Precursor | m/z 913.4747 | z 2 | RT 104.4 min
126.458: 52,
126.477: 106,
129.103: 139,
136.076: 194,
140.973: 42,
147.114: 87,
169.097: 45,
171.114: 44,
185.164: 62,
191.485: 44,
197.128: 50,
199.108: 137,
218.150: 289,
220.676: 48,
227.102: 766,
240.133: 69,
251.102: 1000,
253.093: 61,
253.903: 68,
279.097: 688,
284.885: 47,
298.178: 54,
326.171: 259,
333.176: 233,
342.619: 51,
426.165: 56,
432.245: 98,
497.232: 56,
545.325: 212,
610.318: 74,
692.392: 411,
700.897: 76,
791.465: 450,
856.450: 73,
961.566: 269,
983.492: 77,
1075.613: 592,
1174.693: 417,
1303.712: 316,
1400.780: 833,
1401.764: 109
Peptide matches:
- DYFPEVNGIVFLVDAK (confidence 0.99)
Modified residues: none
Elemental formula: C87H128N18O25
Calculated mass: 1824.9298 Da
Cleavages seen: 13 of 15
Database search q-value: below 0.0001
Precursor neutral mass: 1824.935 Da
Order not shown by the fragments: D1-Y2, G8-I9
Matched peaks: 129.103: y1-H2O; 136.076: immonium Y; 147.114: y1; 171.114: int. GI; 199.108: int. PE-CO; 218.150: y2; 227.102: int. PE; 251.102: a2; 279.097: b2; 326.171: int. PEV; 333.176: y3; 426.165: b3; 432.245: y4; 497.232: int. PEVNG; 545.325: y5; 610.318: int. PEVNGI; 692.392: y6; 700.897: y13 2+; 791.465: y7; 961.566: y9; 1075.613: y10; 1174.693: y11; 1303.712: y12; 1400.780: y13

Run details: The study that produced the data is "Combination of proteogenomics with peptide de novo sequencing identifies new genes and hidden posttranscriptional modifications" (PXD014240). Sample origin: Sordaria macrospora. Sample details: strain: R19027 (wild type); genotype: wild type; genome: PRJNA391581; material: mycelium; time: 7 days; medium: BMM liquid medium; method: trypsin digestion, pH 8. Enzyme: trypsin.